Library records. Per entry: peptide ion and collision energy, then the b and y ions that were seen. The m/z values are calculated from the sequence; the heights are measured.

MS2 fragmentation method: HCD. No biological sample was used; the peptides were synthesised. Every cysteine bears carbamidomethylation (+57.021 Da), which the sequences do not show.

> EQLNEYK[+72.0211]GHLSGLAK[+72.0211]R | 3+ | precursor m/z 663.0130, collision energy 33
175.12	56	y1
258.11	53	b2
375.24	6	y2
446.27	22	y3
477.28	20	y8 2+
505.79	31	y9 2+
559.36	10	y4
605.85	68	y10 2+
616.38	38	y5
687.38	84	y11 2+
703.41	95	y6
751.90	41	y12 2+
808.92	72	y13 2+
816.49	80	y7
865.47	50	y14 2+
953.55	35	y8
1010.57	100	y9
1171.54	5	b9
1210.69	22	y10
1373.75	9	y11

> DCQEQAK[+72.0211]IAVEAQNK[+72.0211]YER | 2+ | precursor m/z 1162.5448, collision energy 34
175.12	18	y1
304.16	6	y2
467.22	10	y3
667.34	12	y4
781.38	13	y5
909.44	19	y6
980.48	39	y7
1109.52	57	y8
1208.59	48	y9
1279.63	100	y10
1392.71	59	y11
1592.83	29	y12
1663.86	26	y13
1791.92	8	y14

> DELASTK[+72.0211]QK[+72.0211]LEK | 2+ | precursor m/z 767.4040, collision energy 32
147.11	23	y1
245.08	100	b2
276.16	18	y2
358.16	48	b3
389.24	6	y3
429.20	22	b4
459.27	10	y6 2+
509.79	4	y7 2+
516.23	3	b5
553.31	4	y8 2+
588.83	1	y9 2+
589.36	16	y4
617.28	1	b6
694.35	1	b11 2+
717.41	22	y5
917.53	14	y6
945.45	1	b8
1018.58	16	y7
1105.61	38	y8
1176.65	29	y9
1289.73	4	y10

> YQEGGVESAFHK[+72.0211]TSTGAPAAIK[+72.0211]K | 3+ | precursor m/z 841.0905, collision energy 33
147.11	21	y1
292.13	88	b2
347.23	100	y2
350.22	7	y6 2+
421.17	17	b3
460.31	28	y3
478.19	2	b4
531.35	21	y4
535.21	6	b5
602.39	5	y5
634.28	2	b6
699.44	72	y6
727.40	17	y13 2+
770.48	8	y7
800.94	7	y14 2+
827.50	20	y8
836.46	3	y15 2+
879.97	9	y16 2+
928.55	12	y9
944.49	14	y17 2+
994.03	6	y18 2+
1015.58	26	y10
1022.54	10	y19 2+
1051.05	30	y20 2+
1115.57	46	y21 2+
1116.63	40	y11
1179.60	2	y22 2+
1316.74	25	y12
1453.80	16	y13
1600.87	7	y14
1758.94	3	y16

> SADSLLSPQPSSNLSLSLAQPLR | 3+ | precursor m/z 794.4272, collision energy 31
159.08	37	b2
175.12	100	y1
274.10	7	b3
288.20	7	y2
361.14	43	b4
385.26	61	y3
474.22	46	b5
513.31	18	y4
584.35	90	y5
587.30	30	b6
606.36	4	y11 2+
674.34	35	b7
697.44	34	y6
741.92	11	y14 2+
771.39	21	b8
897.55	48	y8
899.45	16	b9
954.53	4	y18 2+
984.58	68	y9
1211.71	2	y11
1482.83	39	y14

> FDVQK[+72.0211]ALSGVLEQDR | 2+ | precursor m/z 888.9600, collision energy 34
175.12	51	y1
263.10	33	b2
290.15	6	y2
362.17	13	b3
418.20	21	y3
490.23	11	b4
547.25	18	y4
660.33	26	y5
690.35	9	b5
759.40	7	y6
761.38	7	b6
816.42	50	y7
903.45	84	y8
1016.54	66	y9
1087.57	100	y10
1287.69	51	y11
1415.75	10	y12

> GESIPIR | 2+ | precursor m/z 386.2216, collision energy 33
175.12	38	y1
187.07	32	b2
274.10	11	b3
288.20	5	y2
385.26	100	y3
498.34	11	y4
585.37	70	y5

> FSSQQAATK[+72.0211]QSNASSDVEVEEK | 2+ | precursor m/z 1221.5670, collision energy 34
147.11	20	y1
235.11	33	b2
276.16	39	y2
405.20	34	y3
450.20	28	b4
504.27	84	y4
578.26	22	b5
633.31	100	y5
649.29	34	b6
720.33	14	b7
732.38	56	y6
847.40	26	y7
934.44	68	y8
1021.47	98	y9
1092.51	54	y10
1206.55	42	y11
1293.58	100	y12
1421.64	59	y13
1421.67	59	b13
1621.76	56	y14
1722.80	40	y15
1793.84	35	y16
1864.88	15	y17

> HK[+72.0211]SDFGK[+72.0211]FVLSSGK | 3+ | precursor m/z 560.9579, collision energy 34
147.11	15	y1
204.13	25	y2
291.17	36	y3
338.18	59	b2
344.16	1	b5 2+
369.21	3	y7 2+
378.20	78	y4
425.21	8	b3
469.27	2	y8 2+
472.73	8	b7 2+
491.28	100	y5
540.24	28	b4
546.26	2	b8 2+
590.35	68	y6
687.31	19	b5
737.42	99	y7
744.33	27	b6
937.54	6	y8
944.45	56	b7
994.56	5	y9
1091.52	17	b8
1190.58	3	b9

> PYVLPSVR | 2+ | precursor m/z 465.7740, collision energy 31
175.12	34	y1
229.64	1	y4 2+
261.12	85	b2
274.19	2	y2
286.18	2	y5 2+
360.19	36	b3
417.25	5	y7 2+
458.27	71	y4
473.28	7	b4
570.33	1	b5
571.36	54	y5
657.36	1	b6
670.42	100	y6
833.49	50	y7